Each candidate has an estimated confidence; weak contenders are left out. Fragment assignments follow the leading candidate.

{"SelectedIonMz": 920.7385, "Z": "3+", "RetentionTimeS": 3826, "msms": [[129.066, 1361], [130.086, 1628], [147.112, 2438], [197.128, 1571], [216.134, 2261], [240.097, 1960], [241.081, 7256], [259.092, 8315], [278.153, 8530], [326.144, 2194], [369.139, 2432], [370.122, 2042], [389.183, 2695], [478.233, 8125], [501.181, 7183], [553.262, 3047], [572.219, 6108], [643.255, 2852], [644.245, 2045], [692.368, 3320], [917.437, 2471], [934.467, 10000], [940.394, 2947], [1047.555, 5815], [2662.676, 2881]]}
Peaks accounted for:
y1 147.112
y2 278.153
y4 478.233
y6 692.368
y8 934.467
y9 1047.555
b5 553.262
b8 940.394
y1-NH3 130.086
y3-H2O 389.183
y8-NH3 917.437
int(SK) 216.134
int(EE-H2O) 241.081
int(EE) 259.092
Rank 1: (pyro)-QPSKEEEEEEEEEQLNQTLAEMK [0.90]
PTMs: cyclisation to pyroglutamate on the N-terminus | Molecular formula: C113H178N28O50S | Monoisotopic mass: 2759.1967 Da | Precursor mass error: -1.1 ppm | Protein match: pre-rRNA 2'-O-ribose RNA methyltransferase FTSJ3 (FTSJ3, Q8IY81) | Position in protein: 354-376 | Organism: Homo sapiens | Residues the ladder does not order: Q1-E5, E9-Q14, N16-Q17, T18-L19, A20-E21

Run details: The sample comes from Homo sapiens. Sample details: strain: SK-N-AS; material: cell lysate; genotype: V5-KIF5A wild type; treatment: anti-V5 immunoprecipitation; time: 24 h after transfection; extract: V5 immunoprecipitate eluate; method: nanoLC C18, positive mode, DDA, Q Exactive. Protease: trypsin.